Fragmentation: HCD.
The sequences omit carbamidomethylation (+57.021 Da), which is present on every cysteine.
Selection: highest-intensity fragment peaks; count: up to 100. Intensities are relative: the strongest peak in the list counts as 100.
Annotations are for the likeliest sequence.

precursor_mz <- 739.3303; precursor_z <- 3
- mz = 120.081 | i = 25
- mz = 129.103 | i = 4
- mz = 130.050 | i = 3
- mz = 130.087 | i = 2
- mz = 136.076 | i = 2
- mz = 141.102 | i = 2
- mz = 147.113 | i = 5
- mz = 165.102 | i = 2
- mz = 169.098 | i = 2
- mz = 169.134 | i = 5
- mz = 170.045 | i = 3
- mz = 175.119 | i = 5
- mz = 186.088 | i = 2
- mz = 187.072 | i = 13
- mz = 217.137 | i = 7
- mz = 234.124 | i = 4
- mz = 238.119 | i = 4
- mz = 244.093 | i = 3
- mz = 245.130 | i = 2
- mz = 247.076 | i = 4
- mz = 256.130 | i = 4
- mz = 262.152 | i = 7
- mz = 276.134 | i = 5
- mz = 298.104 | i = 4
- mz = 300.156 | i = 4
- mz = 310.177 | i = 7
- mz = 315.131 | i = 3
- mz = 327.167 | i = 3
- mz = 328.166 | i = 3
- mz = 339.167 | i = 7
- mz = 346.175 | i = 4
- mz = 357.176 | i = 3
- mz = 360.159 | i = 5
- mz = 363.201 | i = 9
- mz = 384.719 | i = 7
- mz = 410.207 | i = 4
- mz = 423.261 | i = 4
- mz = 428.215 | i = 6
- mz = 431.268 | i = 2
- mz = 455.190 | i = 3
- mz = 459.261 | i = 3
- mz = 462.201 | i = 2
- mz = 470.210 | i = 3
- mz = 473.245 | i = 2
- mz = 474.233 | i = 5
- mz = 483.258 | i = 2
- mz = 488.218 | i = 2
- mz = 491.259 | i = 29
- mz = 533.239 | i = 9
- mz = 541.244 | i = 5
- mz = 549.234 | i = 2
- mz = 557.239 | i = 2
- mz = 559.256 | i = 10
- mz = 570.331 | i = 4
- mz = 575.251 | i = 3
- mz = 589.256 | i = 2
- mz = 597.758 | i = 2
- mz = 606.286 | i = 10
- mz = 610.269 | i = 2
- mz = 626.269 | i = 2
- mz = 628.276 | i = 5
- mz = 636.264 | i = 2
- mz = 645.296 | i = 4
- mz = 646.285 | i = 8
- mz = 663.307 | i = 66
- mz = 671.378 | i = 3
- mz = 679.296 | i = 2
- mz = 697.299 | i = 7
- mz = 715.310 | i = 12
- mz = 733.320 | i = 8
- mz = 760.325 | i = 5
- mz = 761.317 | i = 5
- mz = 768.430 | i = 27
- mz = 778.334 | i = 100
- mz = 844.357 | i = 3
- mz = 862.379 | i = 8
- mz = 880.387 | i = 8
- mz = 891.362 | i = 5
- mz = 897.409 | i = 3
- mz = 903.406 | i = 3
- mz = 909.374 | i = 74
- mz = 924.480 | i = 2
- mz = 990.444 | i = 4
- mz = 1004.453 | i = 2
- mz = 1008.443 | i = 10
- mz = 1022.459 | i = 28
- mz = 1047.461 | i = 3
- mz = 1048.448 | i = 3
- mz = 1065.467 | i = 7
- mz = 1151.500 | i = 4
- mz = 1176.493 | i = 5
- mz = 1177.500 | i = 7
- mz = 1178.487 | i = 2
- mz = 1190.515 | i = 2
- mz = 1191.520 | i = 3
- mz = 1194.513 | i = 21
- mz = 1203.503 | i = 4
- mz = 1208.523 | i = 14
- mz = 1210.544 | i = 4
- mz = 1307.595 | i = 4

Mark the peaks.
120.081 F immonium, 141.102 a2, 169.098 b2, 175.119 y1, 186.088 internal-QG, 187.072 internal-GE, 217.137 internal-LM-CO, 238.119 b3-H2O, 244.093 internal-DQ, 245.130 internal-LM, 247.076 internal-MD, 256.130 b3, 262.152 y2, 276.134 internal-FQ, 300.156 internal-GEL, 315.131 internal-QGE, 327.167 b4, 346.175 y3-NH3, 357.176 internal-PSAT, 360.159 internal-LMD, 363.201 y3, 410.207 b5-H2O, 428.215 b5, 455.190 y8²⁺, 462.201 internal-FQGE, 473.245 y4-H2O, 474.233 y4-NH3, 488.218 internal-PSATM, 491.259 y4, 541.244 b6-H2O, 559.256 b6, 575.251 internal-PSATMS, 589.256 y5-NH3, 606.286 y5, 628.276 b7-H2O, 645.296 y6-H2O, 646.285 b7, 663.307 y6, 715.310 b8-H2O, 733.320 b8, 760.325 y7-H2O, 778.334 y7, 862.379 b9-H2O, 880.387 b9, 891.362 y8-H2O, 909.374 y8, 990.444 b10-H2O, 1004.453 y9-H2O, 1008.443 b10, 1022.459 y9, 1047.461 b11-H2O, 1048.448 b11-NH3, 1065.467 b11, 1151.500 y10, 1176.493 b12-H2O, 1177.500 b12-H2O M+1, 1190.515 y11-H2O, 1191.520 y11-H2O M+1, 1194.513 b12, 1208.523 y11, 1307.595 b13

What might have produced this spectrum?
APSATMSSFQGELMDGDQTSR (prob. 0.99)

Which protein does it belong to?
E3 ubiquitin-protein ligase RNF34 (RNF34, Q969K3), residues 185 to 205.

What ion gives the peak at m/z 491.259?
m/z 491.259 represents y4, namely the last 4 residues (QTSR), charge 1+.

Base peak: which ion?
The m/z 778.334 peak is y7, meaning the last 7 residues (DGDQTSR), charge 1+.